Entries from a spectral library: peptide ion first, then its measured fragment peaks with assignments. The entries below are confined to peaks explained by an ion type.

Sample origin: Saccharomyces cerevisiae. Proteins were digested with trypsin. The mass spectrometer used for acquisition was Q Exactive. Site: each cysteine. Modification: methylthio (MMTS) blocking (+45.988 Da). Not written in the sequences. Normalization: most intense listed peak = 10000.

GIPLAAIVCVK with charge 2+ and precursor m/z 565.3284
mz = 84.081 | rel_int = 700 | id = immonium K-NH3
mz = 86.096 | rel_int = 10000 | id = immonium L/I
mz = 129.101 | rel_int = 798 | id = y1-H2O
mz = 130.086 | rel_int = 671 | id = y1-NH3
mz = 143.117 | rel_int = 3276 | id = a2
mz = 183.148 | rel_int = 8721 | id = int(IP-CO)
mz = 211.143 | rel_int = 3613 | id = int(IP)
mz = 282.180 | rel_int = 1976 | id = int(PLA)
mz = 353.217 | rel_int = 987 | id = int(PLAA)
mz = 395.176 | rel_int = 2292 | id = y3
mz = 480.273 | rel_int = 1317 | id = y9++
mz = 607.323 | rel_int = 948 | id = y5
mz = 678.365 | rel_int = 1285 | id = y6
mz = 749.401 | rel_int = 8691 | id = y7
mz = 862.481 | rel_int = 4819 | id = y8
Probability: 99%

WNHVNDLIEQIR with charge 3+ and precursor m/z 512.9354
mz = 110.071 | rel_int = 1555 | id = immonium H
mz = 158.092 | rel_int = 545 | id = y1-NH3
mz = 159.091 | rel_int = 1003 | id = immonium W
mz = 175.119 | rel_int = 2034 | id = y1
mz = 209.139 | rel_int = 497 | id = int(HV-CO)
mz = 215.139 | rel_int = 648 | id = int(IE-CO)
mz = 237.134 | rel_int = 479 | id = int(HV)
mz = 243.134 | rel_int = 451 | id = int(IE)
mz = 258.108 | rel_int = 377 | id = int(EQ)
mz = 271.177 | rel_int = 566 | id = y2-NH3
mz = 288.201 | rel_int = 702 | id = y2
mz = 371.192 | rel_int = 453 | id = int(IEQ)
mz = 375.154 | rel_int = 877 | id = b6-NH3++
mz = 399.234 | rel_int = 488 | id = y3-NH3
mz = 416.260 | rel_int = 2209 | id = y3
mz = 438.187 | rel_int = 1049 | id = b3
mz = 466.204 | rel_int = 1198 | id = int(HVND)
mz = 527.294 | rel_int = 1151 | id = y4-H2O
mz = 537.253 | rel_int = 673 | id = b4
mz = 545.303 | rel_int = 10000 | id = y4
mz = 658.386 | rel_int = 6113 | id = y5
mz = 749.298 | rel_int = 1860 | id = b6-NH3
mz = 766.323 | rel_int = 2837 | id = b6
mz = 851.411 | rel_int = 471 | id = a7
mz = 879.406 | rel_int = 1786 | id = b7
Probability: 99%

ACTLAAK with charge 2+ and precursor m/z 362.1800
mz = 74.061 | rel_int = 1307 | id = immonium T
mz = 84.081 | rel_int = 1158 | id = immonium K-NH3
mz = 86.097 | rel_int = 3511 | id = immonium L/I
mz = 129.102 | rel_int = 4102 | id = y1-H2O
mz = 130.086 | rel_int = 2959 | id = y1-NH3
mz = 147.112 | rel_int = 5146 | id = y1
mz = 187.143 | rel_int = 1506 | id = int(TL-CO)
mz = 193.045 | rel_int = 10000 | id = a2
mz = 215.138 | rel_int = 2375 | id = int(TL)
mz = 218.149 | rel_int = 3333 | id = y2
mz = 221.040 | rel_int = 1072 | id = b2
mz = 286.175 | rel_int = 3870 | id = int(TLA)
mz = 289.186 | rel_int = 7002 | id = y3
mz = 402.268 | rel_int = 2428 | id = y4
mz = 503.315 | rel_int = 6567 | id = y5
mz = 652.312 | rel_int = 2435 | id = y6
Probability: 99%